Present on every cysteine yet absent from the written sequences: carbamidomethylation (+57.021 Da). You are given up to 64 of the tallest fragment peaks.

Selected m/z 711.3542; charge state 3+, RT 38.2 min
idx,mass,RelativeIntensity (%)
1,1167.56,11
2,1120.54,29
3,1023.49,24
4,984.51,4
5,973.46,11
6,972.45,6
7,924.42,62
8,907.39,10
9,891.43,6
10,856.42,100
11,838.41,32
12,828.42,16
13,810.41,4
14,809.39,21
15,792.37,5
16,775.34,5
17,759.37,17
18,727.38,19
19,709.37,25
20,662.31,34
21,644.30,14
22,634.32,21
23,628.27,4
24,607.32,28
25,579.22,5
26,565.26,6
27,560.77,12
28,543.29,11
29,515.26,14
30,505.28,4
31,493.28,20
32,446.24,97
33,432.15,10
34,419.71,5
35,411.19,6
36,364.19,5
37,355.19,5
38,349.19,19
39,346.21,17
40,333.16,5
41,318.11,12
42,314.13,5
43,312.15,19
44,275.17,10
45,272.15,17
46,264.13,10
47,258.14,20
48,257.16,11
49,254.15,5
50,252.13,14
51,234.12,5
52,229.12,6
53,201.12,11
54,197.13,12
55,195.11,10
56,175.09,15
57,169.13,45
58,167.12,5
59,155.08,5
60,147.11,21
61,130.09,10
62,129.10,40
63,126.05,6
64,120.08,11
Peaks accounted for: 147.11 is y1 | 275.17 is y2 | 346.21 is y3 | 493.28 is y4 | 607.32 is y5 | 809.39 is y6 | 924.42 is y7 | 1023.49 is y8 | 1120.54 is y9 | 560.77 is y9^2 | 891.43 is y16^2 | 254.15 is b3 | 130.09 is y1-NH3 | 257.16 is y2-H2O | 258.14 is y2-NH3 | 907.39 is y7-NH3 | 129.10 is a2 | 252.13 is internal-PPG | 312.15 is internal-PVD | 314.13 is internal-PSE | 333.16 is internal-NFA | 349.19 is internal-PPPG | 411.19 is internal-PPSE | 432.15 is internal-DW(+15.99)N | 446.24 is internal-PPPPG | 543.29 is internal-PPPPGP | 565.26 is internal-PGPPSE | 579.22 is internal-DW(+15.99)NF | 628.27 is internal-PVDW(+15.99)N | 775.34 is internal-PVDW(+15.99)NF | 120.08 is imm(F)
Ranking:
  GVPPPPGPPSEPVDW(+15.99)NFAQK (0.90)
Calculated mass: 2131.0375 Da; Matched intensity: 52%; Backbone bonds with an ion: 11 of 19; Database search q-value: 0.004; Measured neutral mass: 2131.041 Da

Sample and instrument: The sample originates from Homo sapiens. Recorded for this sample: material: purified recombinant KIF1C-GFP with PTPN21 FERM domain; treatment: PTPN21 FERM domain; salt: 150 mM NaCl. Cleavage enzyme: trypsin. The peptides were measured on Orbitrap Fusion.